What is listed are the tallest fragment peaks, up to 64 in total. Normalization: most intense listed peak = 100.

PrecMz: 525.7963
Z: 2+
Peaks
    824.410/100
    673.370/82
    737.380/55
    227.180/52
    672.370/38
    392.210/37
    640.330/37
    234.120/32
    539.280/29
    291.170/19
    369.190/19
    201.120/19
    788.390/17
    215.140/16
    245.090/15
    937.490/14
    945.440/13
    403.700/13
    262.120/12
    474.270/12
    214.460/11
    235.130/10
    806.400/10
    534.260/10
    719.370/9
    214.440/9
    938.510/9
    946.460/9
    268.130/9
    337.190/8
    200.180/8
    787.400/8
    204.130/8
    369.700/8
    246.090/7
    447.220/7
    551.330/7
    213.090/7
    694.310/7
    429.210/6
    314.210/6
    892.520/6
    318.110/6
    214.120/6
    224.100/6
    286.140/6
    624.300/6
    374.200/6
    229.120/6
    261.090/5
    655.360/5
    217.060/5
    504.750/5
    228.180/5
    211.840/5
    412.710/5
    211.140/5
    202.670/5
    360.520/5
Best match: ILSPTFTSGK
Chance of being right: 75%
Runners-up: LLSPTFTSGK (25%)
I/L variants: identical fragment masses.
Neutral mass: 1049.578 Da
Peak assignments, assuming the first: 268.130 = internal SPT-H2O | 286.140 = internal SPT | 291.170 = y3 | 314.210 = b3 | 369.190 = y7^2+ | 374.200 = y4-H2O | 392.210 = y4 | 403.700 = y8-H2O^2+ | 412.710 = y8^2+ | 447.220 = internal PTFT | 539.280 = y5 | 640.330 = y6 | 719.370 = y7-H2O | 737.380 = y7 | 806.400 = y8-H2O | 824.410 = y8 | 937.490 = y9

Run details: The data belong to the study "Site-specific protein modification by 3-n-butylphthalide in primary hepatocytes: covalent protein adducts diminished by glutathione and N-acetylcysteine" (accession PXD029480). This sample is of Rattus norvegicus origin. Digestion protease: trypsin. What were the spectra measured on? Q Exactive HF-X.